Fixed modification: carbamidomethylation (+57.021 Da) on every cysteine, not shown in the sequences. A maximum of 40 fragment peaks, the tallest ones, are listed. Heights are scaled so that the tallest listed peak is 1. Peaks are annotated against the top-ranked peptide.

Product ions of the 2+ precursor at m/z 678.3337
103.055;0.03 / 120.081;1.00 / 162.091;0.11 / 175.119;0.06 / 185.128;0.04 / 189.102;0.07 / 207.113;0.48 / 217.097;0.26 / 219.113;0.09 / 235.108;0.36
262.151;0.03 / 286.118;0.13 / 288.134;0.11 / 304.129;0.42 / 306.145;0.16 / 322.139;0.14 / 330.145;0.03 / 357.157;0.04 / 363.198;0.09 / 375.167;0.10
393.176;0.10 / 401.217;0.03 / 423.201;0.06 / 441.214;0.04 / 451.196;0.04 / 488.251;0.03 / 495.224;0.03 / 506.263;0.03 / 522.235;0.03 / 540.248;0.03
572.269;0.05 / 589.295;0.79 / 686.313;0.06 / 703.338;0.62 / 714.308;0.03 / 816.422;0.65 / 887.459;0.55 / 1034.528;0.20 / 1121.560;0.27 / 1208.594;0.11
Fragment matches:
175.119,y(1) +R
262.151,y(2) +S
363.198,y(3) +T
589.295,y(5) +PE
703.338,y(6) +N
816.422,y(7) +L
887.459,y(8) +A
1034.528,y(9) +F
1121.560,y(10) +S
1208.594,y(11) +S
235.108,b(2) +FS
322.139,b(3) +S
540.248,b(5) +FA
572.269,y(5)-NH3
686.313,y(6)-NH3
217.097,b(2)-H2O
304.129,b(3)-H2O
451.196,b(4)-H2O
522.235,b(5)-H2O
207.113,a(2)
185.128,AL internal
219.113,FA internal
288.134,SFA-H2O internal
306.145,SFA internal
393.176,SSFA internal
120.081,imm. F
Plausible peptides:
- FSSFALNPETSR, probability 99%
PTMs: none | Chemical formula: C60H90N16O20 | Precursor error: +0.8 ppm | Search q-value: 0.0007 | Organism: Leishmania tarentolae | Measured neutral mass: 1354.653 Da | Stretches of unproven order: P8-E9

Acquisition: Organisms in this study: Leishmania tarentolae and Trypanosoma cruzi cruzi. enzyme=trypsin. Instrument = Q Exactive.